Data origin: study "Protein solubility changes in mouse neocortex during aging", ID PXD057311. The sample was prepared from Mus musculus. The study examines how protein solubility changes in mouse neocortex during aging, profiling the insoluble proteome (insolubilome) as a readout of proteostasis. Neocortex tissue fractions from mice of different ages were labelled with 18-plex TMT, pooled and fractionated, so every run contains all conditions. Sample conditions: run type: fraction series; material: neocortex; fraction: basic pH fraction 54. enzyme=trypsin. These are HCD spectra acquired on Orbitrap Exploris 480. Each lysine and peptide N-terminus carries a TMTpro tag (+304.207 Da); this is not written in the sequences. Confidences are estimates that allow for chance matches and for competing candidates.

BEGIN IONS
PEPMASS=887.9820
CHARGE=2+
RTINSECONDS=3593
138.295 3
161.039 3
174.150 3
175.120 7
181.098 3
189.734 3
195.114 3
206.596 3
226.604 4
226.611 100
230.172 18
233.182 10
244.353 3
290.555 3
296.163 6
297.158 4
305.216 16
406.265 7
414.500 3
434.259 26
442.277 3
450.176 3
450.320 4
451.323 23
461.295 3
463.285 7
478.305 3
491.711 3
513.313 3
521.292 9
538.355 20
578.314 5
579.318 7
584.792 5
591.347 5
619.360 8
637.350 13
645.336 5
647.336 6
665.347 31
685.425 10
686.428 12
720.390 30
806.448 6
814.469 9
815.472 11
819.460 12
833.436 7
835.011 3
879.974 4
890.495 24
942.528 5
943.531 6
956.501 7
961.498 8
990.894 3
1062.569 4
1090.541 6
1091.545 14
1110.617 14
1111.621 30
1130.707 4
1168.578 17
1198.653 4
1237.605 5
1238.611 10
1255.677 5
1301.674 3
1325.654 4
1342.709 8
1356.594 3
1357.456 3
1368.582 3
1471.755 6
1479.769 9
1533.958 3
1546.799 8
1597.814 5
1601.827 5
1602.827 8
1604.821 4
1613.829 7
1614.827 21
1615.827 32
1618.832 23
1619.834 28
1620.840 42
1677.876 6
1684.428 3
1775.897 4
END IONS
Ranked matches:
1. ESGSPAQEFSK [99%]
Elemental formula: C65[13C]14H125N15[15N]4O26
Mass error: +5.6 ppm
Explained intensity: 26%
Backbone bonds with an ion: 9 of 10
Source protein: Protein PRRC2B (Prrc2b, Q7TPM1)
Position in protein: 618-628
Species: Mus musculus
Precursor neutral mass: 1773.949 Da
Fragment matches: 665.35 = b4+, 434.26 = b1+, 451.32 = y1+, 538.36 = y2+, 305.22 = intact tag, 1110.62 = y7+, 637.35 = a4+, 685.43 = y3+, 521.29 = b2+, 814.47 = y4+, 961.50 = b7+, 406.27 = a1+, 833.44 = b6+, 1090.54 = b8+, 943.53 = y5+ 13C, 647.34 = b4-H2O+, 942.53 = y5+, 578.31 = b3+, 1237.61 = b9+, 297.16 = internal-PAQ